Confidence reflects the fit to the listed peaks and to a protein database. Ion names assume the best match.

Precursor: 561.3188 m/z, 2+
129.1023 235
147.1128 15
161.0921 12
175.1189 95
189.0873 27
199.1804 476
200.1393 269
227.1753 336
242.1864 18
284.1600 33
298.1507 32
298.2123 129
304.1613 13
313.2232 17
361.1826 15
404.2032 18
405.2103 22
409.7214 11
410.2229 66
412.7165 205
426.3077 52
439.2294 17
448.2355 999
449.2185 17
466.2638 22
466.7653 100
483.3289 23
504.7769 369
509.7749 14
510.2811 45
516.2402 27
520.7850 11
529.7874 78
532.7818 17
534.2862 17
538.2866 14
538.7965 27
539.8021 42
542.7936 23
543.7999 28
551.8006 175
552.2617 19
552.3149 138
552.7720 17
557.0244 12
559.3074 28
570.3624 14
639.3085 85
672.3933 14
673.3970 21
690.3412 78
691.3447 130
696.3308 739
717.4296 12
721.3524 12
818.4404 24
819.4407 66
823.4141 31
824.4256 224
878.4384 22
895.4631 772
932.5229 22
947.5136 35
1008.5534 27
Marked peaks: 175.12 is y1 | 304.16 is y2 | 405.21 is y3 | 639.31 is y5 | 696.33 is y6 | 824.43 is y7 | 412.72 is y7++ | 895.46 is y8 | 448.24 is y8++ | 1008.55 is y9 | 504.78 is y9++ | 227.18 is b2 | 298.21 is b3 | 426.31 is b4 | 483.33 is b5 | 570.36 is b6 | 717.43 is b7 | 947.51 is b9 | 404.20 is y7-NH3++ | 878.44 is y8-NH3 | 439.23 is y8-H2O++ | 199.18 is a2 | 552.31 is p-H2O++ | 200.14 is int(AK) | 313.22 is int(IAK)
Assignment: IIAKGSFTER
ID confidence: confident, 99%
Mods: none; Elemental formula: C50H84N14O15; Observed mass: 1120.623 Da; Residues the ladder does not order: none
Further peaks fit a co-eluting peptide: TSLKEISGER (2+), giving 189.09 is b2 | 361.18 is y3 | 559.31 is b5 | 672.39 is b6 | 690.34 is y6 | 818.44 is y7

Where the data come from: Sample conditions: run type: standard. Frag. method: HCD. Material: synthetic peptides.